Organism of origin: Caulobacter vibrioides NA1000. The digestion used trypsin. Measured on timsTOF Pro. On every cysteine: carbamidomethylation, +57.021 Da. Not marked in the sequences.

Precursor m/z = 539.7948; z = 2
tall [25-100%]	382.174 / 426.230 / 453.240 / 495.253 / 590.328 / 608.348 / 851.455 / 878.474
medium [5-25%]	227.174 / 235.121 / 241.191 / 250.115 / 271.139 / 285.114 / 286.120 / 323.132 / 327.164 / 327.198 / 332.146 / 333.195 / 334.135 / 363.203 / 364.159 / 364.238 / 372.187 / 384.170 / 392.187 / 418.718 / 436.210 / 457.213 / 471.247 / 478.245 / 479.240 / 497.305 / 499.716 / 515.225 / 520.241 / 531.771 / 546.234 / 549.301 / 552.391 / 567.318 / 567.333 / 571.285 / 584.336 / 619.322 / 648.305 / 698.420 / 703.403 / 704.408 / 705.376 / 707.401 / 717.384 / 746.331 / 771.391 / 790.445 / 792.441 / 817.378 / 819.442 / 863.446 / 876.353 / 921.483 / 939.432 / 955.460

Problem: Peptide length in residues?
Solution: 10 residues.

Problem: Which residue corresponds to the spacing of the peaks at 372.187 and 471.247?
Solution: Gap: 99.060 | Match: valine (V) | Residue mass: 99.068

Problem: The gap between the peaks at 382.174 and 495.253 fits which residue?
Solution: The residue mass of leucine or isoleucine (L/I) is 113.084, which matches the gap of 113.079.

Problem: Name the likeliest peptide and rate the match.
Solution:
* SLGNVIIPHE [confident, 99%]

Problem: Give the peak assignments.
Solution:
382.174: y3
495.253: y4
878.474: y8
590.328: y5-H2O
608.348: y5
453.240: b5-H2O
271.139: internal GNV
584.336: b6
364.159: y3-H2O
707.401: y6
372.187: b4
471.247: b5
285.114: y2
327.198: internal NVI
567.318: b6-NH3
227.174: internal II